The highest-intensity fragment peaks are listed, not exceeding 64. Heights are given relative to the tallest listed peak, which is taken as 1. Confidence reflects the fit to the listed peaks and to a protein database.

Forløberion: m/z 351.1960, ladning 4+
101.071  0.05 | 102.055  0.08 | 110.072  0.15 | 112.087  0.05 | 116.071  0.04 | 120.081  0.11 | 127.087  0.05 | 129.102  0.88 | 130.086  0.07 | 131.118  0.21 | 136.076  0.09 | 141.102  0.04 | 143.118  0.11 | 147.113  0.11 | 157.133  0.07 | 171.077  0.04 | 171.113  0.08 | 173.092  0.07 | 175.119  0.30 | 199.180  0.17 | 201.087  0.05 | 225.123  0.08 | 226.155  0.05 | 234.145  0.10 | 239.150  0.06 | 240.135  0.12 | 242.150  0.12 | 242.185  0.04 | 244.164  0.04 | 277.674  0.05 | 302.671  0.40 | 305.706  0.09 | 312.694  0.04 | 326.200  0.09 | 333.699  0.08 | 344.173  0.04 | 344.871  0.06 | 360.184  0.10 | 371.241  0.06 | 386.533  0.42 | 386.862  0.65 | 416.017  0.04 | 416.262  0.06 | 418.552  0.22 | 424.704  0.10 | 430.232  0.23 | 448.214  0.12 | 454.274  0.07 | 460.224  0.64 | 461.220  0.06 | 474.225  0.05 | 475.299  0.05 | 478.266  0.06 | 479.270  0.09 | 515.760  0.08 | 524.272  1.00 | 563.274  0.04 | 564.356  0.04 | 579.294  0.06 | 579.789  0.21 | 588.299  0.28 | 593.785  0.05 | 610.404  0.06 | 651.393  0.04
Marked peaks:
* 175.119 = y1 +R
* 302.671 = y4(2+) +LC(+57.02)R
* 360.184 = y5(2+) +D
* 424.704 = y6(2+) +E
* 460.224 = y7(2+) +A
* 524.272 = y8(2+) +K
* 588.299 = y9(2+) +Q
* 430.232 = y10(3+) +L
* 474.225 = y3-NH3
* 515.760 = y8-NH3(2+)
* 579.294 = y9-H2O(2+)
* 579.789 = y9-NH3(2+)
* 199.180 = a2
* 173.092 = int AE-CO
* 201.087 = int AE
* 242.150 = int LQ
* 101.071 = immonium Q
* 102.055 = immonium E
* 112.087 = immonium R-NH3
Proposed sequence: ILQKAEDLC(+57.02)RR
Match confidence: confident
PTMs: carbamidomethylation on C9; Theoretical neutral mass: 1400.7558 Da; Intensity explained: 44%; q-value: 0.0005; Source protein: Signal recognition particle subunit SRP72 (SRP72, O76094); Protein positions: 198-208; Organism: Homo sapiens; Neutral mass: 1400.755 Da; Order not shown by the fragments: L8-R10

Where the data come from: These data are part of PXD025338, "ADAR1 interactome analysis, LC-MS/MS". Organism of origin: Homo sapiens. Experimental condition: strain: HEK-293T; material: cells. Proteins were cut into peptides with trypsin. Note that the data were acquired on Q Exactive with HCD fragmentation.